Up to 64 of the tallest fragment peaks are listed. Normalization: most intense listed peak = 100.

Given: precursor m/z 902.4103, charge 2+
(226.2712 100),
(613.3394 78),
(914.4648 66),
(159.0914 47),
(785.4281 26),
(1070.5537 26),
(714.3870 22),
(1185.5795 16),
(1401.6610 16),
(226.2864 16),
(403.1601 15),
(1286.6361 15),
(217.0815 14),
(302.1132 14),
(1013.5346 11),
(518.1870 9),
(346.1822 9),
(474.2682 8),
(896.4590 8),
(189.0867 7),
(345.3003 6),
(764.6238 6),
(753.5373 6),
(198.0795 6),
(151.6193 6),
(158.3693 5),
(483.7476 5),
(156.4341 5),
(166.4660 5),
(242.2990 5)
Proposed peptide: SEWDTDGVEATPGLGNR (almost certain)
Elemental formula: C75H114N22O30 | Explained intensity: 69% | Bonds covered: 11 of 16 | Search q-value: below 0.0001 | Taxon: Chlamydomonas reinhardtii | Precursor neutral mass: 1802.806 Da
Identified fragments:
ion	m/z
imm(W)	159.0914
a2	189.0867
b2	217.0815
internal-WD	302.1132
y3	346.1822
b3	403.1601
b4	518.1870
y6	613.3394
y7	714.3870
y8	785.4281
y9-H2O	896.4590
y9	914.4648
y10	1013.5346
y11	1070.5537
y12	1185.5795
y13	1286.6361
y14	1401.6610

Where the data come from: The study covers Synechocystis sp. PCC 6803 and Chlamydomonas reinhardtii. Proteins were digested with trypsin. Fragmentation type: HCD.